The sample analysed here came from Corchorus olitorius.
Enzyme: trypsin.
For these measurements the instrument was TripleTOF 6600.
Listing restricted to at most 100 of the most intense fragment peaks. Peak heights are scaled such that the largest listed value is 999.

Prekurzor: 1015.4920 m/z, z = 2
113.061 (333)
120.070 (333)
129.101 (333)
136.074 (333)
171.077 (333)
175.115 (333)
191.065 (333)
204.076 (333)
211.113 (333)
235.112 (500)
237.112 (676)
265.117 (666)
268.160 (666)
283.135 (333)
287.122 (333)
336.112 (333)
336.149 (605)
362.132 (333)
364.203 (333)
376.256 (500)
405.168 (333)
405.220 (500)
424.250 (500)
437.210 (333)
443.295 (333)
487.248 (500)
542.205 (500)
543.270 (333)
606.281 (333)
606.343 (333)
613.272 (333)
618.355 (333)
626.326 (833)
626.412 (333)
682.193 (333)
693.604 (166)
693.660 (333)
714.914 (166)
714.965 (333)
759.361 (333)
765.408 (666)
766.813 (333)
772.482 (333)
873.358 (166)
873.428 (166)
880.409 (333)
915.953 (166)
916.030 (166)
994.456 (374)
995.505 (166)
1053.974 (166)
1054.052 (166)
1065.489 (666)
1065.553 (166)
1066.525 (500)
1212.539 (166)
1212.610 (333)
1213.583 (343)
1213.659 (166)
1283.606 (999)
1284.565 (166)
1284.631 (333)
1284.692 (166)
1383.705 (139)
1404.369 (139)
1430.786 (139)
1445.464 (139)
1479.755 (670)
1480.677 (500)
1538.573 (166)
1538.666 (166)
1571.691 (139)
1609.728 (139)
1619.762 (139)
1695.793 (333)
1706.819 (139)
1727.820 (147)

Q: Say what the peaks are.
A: 175.115 is y1; 405.220 is y3; 618.355 is y6; 765.408 is y7; 880.409 is y8; 994.456 is y9; 1065.489 is y10; 1212.610 is y11; 1283.606 is y12; 1479.755 is y14; 265.117 is b2; 336.149 is b3; 437.210 is b4; 237.112 is a2; 268.160 is int. PVA; 405.168 is int. DFAA; 136.074 is Y immonium

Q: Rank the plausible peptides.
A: TYATNPVAFANDFAAAMVR
Estimated confidence: confident

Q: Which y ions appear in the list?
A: y1, y3, y6, y7, y8, y9, y10, y11, y12 and y14.